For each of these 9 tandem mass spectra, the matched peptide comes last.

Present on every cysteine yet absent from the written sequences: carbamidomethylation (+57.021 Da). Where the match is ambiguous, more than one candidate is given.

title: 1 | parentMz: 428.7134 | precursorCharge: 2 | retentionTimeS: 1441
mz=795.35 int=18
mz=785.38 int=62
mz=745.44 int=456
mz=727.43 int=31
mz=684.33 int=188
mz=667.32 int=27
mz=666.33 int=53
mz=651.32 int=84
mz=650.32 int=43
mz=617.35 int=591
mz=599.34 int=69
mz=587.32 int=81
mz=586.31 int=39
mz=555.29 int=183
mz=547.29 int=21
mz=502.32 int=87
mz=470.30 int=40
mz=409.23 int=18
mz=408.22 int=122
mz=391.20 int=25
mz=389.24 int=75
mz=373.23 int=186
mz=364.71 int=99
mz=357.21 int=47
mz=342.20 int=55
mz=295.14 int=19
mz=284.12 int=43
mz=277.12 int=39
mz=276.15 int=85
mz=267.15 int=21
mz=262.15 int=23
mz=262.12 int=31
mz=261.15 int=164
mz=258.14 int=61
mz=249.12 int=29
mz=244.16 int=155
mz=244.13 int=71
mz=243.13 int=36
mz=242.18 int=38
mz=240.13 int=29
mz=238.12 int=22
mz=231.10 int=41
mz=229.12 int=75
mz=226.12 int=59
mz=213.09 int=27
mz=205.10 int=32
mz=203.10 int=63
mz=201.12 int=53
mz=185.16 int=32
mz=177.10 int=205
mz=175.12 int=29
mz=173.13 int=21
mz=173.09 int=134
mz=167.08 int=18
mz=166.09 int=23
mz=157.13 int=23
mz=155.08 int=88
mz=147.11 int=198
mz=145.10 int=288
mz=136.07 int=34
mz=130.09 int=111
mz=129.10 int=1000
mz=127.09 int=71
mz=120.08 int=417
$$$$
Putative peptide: ATEFFNK - confident
Mods: none
Bonds covered: 6 of 6
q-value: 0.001
Organism: Caenorhabditis elegans
Residues whose order the peaks leave open: none
Labelled peaks: 129.10 y1-H2O, 120.08 imm F, 145.10 a2, 147.11 y1, 684.33 y5, 555.29 y4, 261.15 y2, 173.09 b2, 408.22 y3, 130.09 y1-NH3, 155.08 b2-H2O, 244.13 y2-NH3, 785.38 y6, 666.33 y5-H2O, 284.12 b3-H2O, 391.20 y3-NH3

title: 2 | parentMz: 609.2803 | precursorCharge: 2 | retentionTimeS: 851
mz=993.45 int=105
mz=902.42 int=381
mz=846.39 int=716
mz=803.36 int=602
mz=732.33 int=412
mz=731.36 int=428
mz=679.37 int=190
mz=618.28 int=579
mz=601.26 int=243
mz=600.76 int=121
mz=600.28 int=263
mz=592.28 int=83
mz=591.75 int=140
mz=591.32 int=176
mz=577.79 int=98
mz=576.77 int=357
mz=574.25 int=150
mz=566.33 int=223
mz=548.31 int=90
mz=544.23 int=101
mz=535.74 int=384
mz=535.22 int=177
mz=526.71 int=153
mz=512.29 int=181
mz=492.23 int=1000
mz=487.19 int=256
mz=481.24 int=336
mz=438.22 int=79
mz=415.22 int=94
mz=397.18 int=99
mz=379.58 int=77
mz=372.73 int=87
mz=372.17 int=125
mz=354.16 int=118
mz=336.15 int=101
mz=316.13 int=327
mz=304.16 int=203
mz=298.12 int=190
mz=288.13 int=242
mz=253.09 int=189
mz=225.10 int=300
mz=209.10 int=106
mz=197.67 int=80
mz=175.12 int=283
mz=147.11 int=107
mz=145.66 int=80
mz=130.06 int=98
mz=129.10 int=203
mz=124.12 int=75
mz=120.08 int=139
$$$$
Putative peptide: FSHDIGQEER - confident
Mods: none
Bonds covered: 7 of 9
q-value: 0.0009
Organism: Caenorhabditis elegans
Residues whose order the peaks leave open: G6-E8
Labelled peaks: 492.23 y8^2, 846.39 y7, 618.28 y5, 731.36 y6, 535.74 y9^2, 225.10 internal SH, 175.12 y1, 600.28 b5, 487.19 b4, 601.26 y5-NH3, 304.16 y2, 253.09 internal HD, 120.08 imm F, 372.17 b3, 600.76 prec-NH3^2, 354.16 b3-H2O

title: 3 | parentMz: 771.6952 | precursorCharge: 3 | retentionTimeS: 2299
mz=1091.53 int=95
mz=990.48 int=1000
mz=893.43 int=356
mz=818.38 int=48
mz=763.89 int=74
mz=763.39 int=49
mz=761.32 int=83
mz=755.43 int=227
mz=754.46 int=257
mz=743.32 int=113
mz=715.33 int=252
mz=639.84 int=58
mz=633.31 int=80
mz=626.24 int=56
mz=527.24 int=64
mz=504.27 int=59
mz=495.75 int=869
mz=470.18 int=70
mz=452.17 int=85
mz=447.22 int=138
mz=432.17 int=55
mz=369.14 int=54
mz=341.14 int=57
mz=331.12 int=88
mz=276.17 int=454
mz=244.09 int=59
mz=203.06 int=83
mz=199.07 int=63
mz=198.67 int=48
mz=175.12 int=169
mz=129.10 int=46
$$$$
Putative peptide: ESSTTSSVISDQTPPYEIDTR - fairly confident
Mods: none
Bonds covered: 7 of 20
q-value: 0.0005
Organism: Caenorhabditis elegans
Residues whose order the peaks leave open: E1-Q12, P15-Y16, I18-D19
Labelled peaks: 990.48 y8, 495.75 y8^2, 276.17 y2, 893.43 y7, 715.33 internal PPYEID, 175.12 y1, 447.22 y7^2, 1091.53 y9, 331.12 internal SDQ, 761.32 b8-H2O, 203.06 internal SD, 633.31 y5, 199.07 b2-H2O, 504.27 y4, 244.09 internal DQ, 432.17 internal SDQT

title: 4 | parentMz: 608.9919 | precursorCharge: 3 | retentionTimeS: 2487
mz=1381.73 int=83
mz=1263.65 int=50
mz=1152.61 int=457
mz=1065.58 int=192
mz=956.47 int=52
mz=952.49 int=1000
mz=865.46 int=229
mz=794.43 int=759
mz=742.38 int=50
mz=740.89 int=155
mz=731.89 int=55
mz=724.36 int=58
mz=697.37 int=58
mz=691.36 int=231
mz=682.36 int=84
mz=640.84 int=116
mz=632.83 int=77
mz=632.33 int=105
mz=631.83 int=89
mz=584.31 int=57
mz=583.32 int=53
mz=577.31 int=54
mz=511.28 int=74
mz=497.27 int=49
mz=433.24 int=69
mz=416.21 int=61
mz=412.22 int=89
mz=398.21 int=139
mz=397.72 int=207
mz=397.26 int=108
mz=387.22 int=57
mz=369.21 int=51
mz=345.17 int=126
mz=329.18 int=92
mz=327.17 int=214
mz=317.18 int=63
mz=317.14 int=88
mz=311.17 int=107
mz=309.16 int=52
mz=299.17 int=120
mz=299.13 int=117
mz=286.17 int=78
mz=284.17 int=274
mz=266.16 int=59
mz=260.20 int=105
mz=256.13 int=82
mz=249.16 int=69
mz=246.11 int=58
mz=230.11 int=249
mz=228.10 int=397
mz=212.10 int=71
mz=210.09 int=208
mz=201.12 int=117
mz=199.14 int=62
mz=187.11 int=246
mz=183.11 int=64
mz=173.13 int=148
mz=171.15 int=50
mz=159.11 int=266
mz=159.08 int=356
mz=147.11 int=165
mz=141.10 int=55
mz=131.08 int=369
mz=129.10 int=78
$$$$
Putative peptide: ASSVVTQSISAPNWLHK - confident
Mods: none
Bonds covered: 15 of 16
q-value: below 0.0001
Organism: Caenorhabditis elegans
Residues whose order the peaks leave open: A1-S2
Labelled peaks: 952.49 y8, 794.43 y6, 1152.61 y10, 228.10 b3-H2O, 131.08 a2, 159.08 b2, 284.17 y2, 159.11 internal SV-CO, 230.11 internal TQ, 187.11 internal SV, 691.36 y12^2, 865.46 y7, 327.17 b4-H2O, 397.72 y6^2, 1065.58 y9, 147.11 y1, 740.89 y13^2, 173.13 internal VT-CO, 345.17 b4, 201.12 internal VT, 299.13 internal TQS-H2O, 640.84 y11^2, 397.26 y3, 311.17 internal VTQ-H2O, 632.33 y11-NH3^2, 329.18 internal VTQ, 631.83 y11-H2O^2, 317.14 internal TQS, 682.36 y12-H2O^2, 1381.73 y12, 256.13 internal SAP, 286.17 internal SVV, 129.10 y1-H2O, 212.10 internal PN, 433.24 y7^2, 183.11 internal VT-H2O, 317.18 a4, 199.14 internal VV, 266.16 y2-H2O, 246.11 b3, 697.37 y5, 387.22 internal SVVT, 731.89 y13-H2O^2, 583.32 y4, 369.21 internal ISAP, 742.38 b8-H2O, 171.15 internal VV-CO, 1263.65 y11-NH3

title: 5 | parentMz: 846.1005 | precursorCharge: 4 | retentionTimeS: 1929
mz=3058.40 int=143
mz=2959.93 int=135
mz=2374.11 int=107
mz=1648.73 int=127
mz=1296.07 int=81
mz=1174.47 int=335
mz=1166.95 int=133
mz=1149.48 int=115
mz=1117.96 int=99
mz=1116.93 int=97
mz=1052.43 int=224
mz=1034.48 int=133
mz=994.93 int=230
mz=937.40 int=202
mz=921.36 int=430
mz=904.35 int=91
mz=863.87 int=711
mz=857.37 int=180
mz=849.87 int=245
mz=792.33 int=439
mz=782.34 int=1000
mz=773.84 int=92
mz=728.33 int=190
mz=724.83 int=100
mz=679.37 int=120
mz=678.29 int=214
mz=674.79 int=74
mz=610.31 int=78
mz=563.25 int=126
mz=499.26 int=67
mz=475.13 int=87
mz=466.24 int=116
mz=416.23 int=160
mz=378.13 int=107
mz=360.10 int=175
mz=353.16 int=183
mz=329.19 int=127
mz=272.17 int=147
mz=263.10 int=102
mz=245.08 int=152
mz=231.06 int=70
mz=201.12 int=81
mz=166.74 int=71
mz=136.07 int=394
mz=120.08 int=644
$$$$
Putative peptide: SQHLGRPQQADDDDYFDDEDLENDM(ox)SGPR - confident
Mods: oxidation on M25
Bonds covered: 18 of 28
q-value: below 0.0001
Organism: Caenorhabditis elegans
Residues whose order the peaks leave open: S1-H3, G5-R6, P7-D13, P28-R29
Labelled peaks: 782.34 b14^2, 863.87 b15^2, 120.08 imm F, 792.33 y7, 921.36 y8, 136.07 imm Y, 1174.47 b20^2, 994.93 b17^2, 1052.43 b18^2, 678.29 y6, 937.40 b16^2, 728.33 y7-CH4SO, 353.16 b3, 857.37 y8-CH4SO, 360.10 internal DDE, 416.23 y4, 245.08 internal DE, 272.17 y2, 1034.48 y9, 329.19 y3, 563.25 y5, 679.37 b6, 466.24 b4, 1149.48 y10, 378.13 internal FDD, 263.10 internal FD, 724.83 b13^2, 773.84 b14-NH3^2, 904.35 y8-NH3, 475.13 internal DDED, 231.06 internal DD, 499.26 y5-CH4SO

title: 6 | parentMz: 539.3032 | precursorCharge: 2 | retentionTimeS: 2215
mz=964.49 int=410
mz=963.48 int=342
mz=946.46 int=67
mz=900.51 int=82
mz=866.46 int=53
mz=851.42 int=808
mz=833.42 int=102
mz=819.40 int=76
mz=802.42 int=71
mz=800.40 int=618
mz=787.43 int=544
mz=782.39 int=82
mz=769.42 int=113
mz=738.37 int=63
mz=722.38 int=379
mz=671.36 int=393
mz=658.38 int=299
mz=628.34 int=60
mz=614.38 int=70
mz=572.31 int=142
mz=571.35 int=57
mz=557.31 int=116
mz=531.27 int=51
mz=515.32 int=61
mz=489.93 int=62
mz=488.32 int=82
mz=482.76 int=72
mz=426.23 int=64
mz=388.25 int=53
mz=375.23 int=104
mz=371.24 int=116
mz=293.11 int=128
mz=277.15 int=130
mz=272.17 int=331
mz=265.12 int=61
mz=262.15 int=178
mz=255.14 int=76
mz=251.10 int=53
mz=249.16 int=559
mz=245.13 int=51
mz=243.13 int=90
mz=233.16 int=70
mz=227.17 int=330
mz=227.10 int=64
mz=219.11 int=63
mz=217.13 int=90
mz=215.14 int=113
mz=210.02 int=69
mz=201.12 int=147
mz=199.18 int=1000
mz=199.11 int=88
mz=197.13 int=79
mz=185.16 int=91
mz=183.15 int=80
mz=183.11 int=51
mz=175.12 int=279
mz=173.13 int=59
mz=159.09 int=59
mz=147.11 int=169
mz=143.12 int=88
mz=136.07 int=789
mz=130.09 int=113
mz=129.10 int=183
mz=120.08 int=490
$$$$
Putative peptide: LLESM(ox)LLSR - confident
Mods: oxidation on M5
Bonds covered: 7 of 8
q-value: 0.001
Organism: Caenorhabditis elegans
Residues whose order the peaks leave open: S4-M5
Labelled peaks: 199.18 a2, 851.42 y7, 787.43 y7-CH4SO, 722.38 y6, 227.17 b2, 658.38 y6-CH4SO, 175.12 y1, 262.15 y2, 375.23 y3, 833.42 y7-H2O, 488.32 y4, 900.51 y8-CH4SO, 482.76 y8^2

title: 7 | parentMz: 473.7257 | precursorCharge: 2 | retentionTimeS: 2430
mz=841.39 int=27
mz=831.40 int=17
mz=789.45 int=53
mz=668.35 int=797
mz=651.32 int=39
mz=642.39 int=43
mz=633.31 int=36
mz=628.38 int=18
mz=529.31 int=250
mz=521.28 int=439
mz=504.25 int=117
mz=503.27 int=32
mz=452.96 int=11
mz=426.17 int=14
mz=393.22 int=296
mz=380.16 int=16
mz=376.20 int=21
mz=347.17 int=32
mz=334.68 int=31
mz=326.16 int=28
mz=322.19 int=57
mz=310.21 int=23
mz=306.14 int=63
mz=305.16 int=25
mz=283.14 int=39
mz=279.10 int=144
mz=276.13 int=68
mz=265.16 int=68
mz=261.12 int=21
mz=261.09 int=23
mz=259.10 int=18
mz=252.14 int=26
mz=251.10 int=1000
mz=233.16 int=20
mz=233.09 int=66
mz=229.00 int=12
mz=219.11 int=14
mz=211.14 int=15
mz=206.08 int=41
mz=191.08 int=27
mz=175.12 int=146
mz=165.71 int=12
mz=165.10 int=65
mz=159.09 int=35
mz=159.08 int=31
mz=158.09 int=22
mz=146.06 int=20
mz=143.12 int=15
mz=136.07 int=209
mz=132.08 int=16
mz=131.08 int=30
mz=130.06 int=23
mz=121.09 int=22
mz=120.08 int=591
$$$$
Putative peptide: DYFQAFR - confident
Mods: none
Bonds covered: 6 of 6
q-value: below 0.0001
Organism: Caenorhabditis elegans
Residues whose order the peaks leave open: none
Labelled peaks: 251.10 a2, 668.35 y5, 120.08 imm F, 521.28 y4, 393.22 y3, 136.07 imm Y, 175.12 y1, 279.10 b2, 504.25 y4-NH3, 276.13 internal FQ, 322.19 y2, 651.32 y5-NH3, 503.27 y4-H2O, 347.17 internal FQA, 334.68 y5^2, 326.16 y5-NH3^2, 305.16 y2-NH3, 261.09 b2-H2O, 158.09 y1-NH3, 121.09 imm F 13C, 376.20 y3-NH3, 831.40 y6, 219.11 internal AF, 426.17 b3

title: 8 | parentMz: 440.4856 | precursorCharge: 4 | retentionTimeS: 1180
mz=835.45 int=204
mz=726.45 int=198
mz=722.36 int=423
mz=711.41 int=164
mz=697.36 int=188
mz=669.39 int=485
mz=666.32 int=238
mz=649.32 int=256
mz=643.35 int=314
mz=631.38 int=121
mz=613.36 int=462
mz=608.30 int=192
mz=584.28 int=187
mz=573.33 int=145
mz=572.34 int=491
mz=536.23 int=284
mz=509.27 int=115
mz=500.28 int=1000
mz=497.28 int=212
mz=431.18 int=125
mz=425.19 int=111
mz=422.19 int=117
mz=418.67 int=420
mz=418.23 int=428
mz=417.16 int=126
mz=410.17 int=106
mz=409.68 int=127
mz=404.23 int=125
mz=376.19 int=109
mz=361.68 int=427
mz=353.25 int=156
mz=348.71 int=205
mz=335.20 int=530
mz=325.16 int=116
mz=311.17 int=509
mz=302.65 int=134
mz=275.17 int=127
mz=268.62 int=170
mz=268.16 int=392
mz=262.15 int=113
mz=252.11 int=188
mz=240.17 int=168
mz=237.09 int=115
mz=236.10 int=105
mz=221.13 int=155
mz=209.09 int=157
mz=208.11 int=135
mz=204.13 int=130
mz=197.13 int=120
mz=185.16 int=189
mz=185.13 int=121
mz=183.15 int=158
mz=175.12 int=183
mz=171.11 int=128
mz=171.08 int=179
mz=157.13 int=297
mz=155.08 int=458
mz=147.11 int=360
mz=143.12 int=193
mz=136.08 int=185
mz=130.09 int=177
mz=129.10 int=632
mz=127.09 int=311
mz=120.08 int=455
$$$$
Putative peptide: RIHDAEIVQLNDAHK - fairly confident
Mods: none
Bonds covered: 6 of 14
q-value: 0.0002
Organism: Caenorhabditis elegans
Residues whose order the peaks leave open: R1-H3, D4-E6, V8-Q9, N11-H14
Labelled peaks: 129.10 y1-H2O, 418.23 b7^2, 361.68 b6^2, 722.36 b6, 147.11 y1, 127.09 b2-NH3^2, 835.45 b7, 697.36 y6, 584.28 y5, 130.09 y1-NH3, 204.13 b3^2

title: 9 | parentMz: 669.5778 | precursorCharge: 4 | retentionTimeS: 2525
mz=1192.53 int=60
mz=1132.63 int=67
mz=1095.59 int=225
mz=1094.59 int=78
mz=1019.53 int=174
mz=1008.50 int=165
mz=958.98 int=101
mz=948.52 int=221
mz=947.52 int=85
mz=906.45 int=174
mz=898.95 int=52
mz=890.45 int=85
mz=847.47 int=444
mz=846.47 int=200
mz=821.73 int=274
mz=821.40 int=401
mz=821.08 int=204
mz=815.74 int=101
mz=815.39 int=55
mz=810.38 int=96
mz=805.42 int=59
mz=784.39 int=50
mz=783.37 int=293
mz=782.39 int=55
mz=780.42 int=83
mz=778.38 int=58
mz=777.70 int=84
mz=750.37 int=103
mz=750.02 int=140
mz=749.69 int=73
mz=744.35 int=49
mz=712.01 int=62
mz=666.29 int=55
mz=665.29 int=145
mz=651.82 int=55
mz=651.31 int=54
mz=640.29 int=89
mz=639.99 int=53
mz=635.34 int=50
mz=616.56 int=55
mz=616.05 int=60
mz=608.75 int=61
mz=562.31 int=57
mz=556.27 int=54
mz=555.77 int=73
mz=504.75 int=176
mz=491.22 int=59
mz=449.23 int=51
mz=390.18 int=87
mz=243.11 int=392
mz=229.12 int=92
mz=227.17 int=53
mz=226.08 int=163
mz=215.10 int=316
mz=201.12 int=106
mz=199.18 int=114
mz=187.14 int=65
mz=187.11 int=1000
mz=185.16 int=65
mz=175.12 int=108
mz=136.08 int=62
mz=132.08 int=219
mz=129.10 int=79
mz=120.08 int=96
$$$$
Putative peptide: DVLTNSEHFEYAHIITQDLHHR - confident
Mods: none
Bonds covered: 12 of 21
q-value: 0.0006
Organism: Caenorhabditis elegans
Residues whose order the peaks leave open: D1-V2, N5-E7, F9-A12, T16-D18
Labelled peaks: 187.11 a2, 215.10 b2, 783.37 y19^3, 821.08 y20^3, 906.45 y7, 1019.53 y8, 750.02 y18^3 13C, 175.12 y1, 958.98 y15^2, 120.08 imm F, 890.45 y14^2, 749.69 y18^3, 1132.63 y9, 136.08 imm Y, 616.05 y20^4, 562.31 y4, 449.23 y3, 635.34 y10^2

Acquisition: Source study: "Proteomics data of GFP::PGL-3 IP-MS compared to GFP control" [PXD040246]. Origin (species): Caenorhabditis elegans. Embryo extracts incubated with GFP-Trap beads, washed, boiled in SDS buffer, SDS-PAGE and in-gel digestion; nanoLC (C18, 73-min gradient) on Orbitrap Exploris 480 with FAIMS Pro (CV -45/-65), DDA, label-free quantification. Sample conditions: material: embryos; treatment: heat stress (26 °C); extract: GFP-Trap immunoprecipitation. The protease used was trypsin. Fragmentation was carried out by HCD, with Orbitrap Exploris 480 as the instrument.